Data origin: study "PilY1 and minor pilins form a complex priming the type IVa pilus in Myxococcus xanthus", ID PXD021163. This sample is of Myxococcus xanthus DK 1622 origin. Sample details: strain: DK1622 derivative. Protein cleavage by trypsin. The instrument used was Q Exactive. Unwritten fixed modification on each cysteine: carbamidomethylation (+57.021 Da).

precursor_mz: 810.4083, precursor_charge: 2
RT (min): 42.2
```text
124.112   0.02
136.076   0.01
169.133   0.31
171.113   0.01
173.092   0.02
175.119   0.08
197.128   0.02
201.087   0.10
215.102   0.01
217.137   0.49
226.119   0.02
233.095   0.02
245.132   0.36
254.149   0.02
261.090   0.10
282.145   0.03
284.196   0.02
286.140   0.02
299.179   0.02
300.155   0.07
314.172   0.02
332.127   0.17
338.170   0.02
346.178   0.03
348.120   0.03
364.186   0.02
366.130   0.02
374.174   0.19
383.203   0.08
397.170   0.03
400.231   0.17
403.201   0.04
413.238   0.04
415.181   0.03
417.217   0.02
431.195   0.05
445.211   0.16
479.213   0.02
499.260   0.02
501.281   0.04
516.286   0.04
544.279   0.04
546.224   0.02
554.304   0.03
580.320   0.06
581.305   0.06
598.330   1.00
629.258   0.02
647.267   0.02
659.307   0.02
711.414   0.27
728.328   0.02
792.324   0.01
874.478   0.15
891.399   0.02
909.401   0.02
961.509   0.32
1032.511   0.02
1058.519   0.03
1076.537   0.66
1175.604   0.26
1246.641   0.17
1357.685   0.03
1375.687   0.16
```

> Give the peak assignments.
y1 +R 175.119, y3 +PQ 400.231, y4 +T 501.281, y5 +P 598.330, y6 +I 711.414, y7 +Y 874.478, y8 +S 961.509, y9 +D 1076.537, y10 +V 1175.604, y11 +A 1246.641, y12 +E 1375.687, b2 +LM 245.132, b3 +E 374.174, b4 +A 445.211, b5 +V 544.279, b6 +D 659.307, b8 +SY 909.401, y3-NH3 383.203, y5-H2O 580.320, y5-NH3 581.305, y9-H2O 1058.519, y12-H2O 1357.685, b7-H2O 728.328, b8-H2O 891.399, a2 217.137, a3 346.178, a4 417.217, a5 516.286, internal-AV 171.113, internal-EA-CO 173.092, internal-EA 201.087, internal-VD 215.102, internal-PQ 226.119, internal-ME-CO 233.095, internal-ME 261.090, internal-EAV-H2O 282.145, internal-AVD 286.140, internal-EAV 300.155, internal-MEA 332.127, internal-DSY-H2O 348.120, internal-SYI 364.186, internal-DSY 366.130, internal-EAVD 415.181, internal-MEAV 431.195, internal-DSYI 479.213, imm. Y 136.076

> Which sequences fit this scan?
{"LMEAVDSYIPTPQR": "99%"}

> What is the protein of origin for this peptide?
Elongation factor Tu 2 (tuf2, Q1D776), residues 194 to 207; the same sequence is also encoded elsewhere (other genes: 1).

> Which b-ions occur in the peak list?
b2, b3, b4, b5, b6 and b8.